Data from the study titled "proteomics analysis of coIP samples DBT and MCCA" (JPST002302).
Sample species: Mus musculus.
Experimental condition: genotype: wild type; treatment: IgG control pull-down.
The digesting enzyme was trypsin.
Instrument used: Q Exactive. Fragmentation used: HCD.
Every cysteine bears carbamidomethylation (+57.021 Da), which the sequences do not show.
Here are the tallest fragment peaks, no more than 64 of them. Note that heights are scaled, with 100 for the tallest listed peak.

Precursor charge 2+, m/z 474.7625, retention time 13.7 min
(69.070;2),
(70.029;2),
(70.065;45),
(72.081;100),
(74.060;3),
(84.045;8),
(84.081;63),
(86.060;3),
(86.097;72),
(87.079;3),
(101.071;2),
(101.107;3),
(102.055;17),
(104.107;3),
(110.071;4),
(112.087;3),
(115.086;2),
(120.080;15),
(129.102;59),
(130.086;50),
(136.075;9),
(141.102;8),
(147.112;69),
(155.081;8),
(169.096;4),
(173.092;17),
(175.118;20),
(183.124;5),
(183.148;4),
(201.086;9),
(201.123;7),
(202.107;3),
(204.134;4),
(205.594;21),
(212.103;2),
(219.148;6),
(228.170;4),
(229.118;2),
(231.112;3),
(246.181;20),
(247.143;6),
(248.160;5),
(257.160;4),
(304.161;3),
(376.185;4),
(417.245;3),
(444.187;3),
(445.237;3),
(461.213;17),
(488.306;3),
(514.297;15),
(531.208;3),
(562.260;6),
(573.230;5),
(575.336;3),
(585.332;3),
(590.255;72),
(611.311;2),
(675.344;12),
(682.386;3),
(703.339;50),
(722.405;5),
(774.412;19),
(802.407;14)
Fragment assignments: y1 +K = 147.11, y2 +V = 246.18, y4 +EI = 488.31, b1 +[+26.0157]-R = 183.12, b3 +YD = 461.21, b4 +E = 590.26, b5 +I = 703.34, b6 +V = 802.41, y1-H2O = 129.10, y1-NH3 = 130.09, y2-H2O = 228.17, b3-NH3 = 444.19, b4-NH3 = 573.23, a4 = 562.26, a5 = 675.34, a6 = 774.41, immonium V = 72.08, immonium E-H2O = 84.05, immonium K-NH3 = 84.08, immonium L/I = 86.10, immonium K = 101.11, immonium E = 102.06, immonium R-NH3 = 112.09, immonium Y = 136.08
Candidates, best first:
1) [+26.0157]-RYDEIVK (prob. 85%)
2) none of these (prob. 15%)
Calculated mass: 947.5076 Da; Explained intensity: 72%; Bond coverage: 5 of 6; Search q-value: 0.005; Source protein: Elongation factor 1-alpha 2 (Eef1a2, P62631); Protein's organism: Mus musculus; Order not shown by the fragments: Y2-D3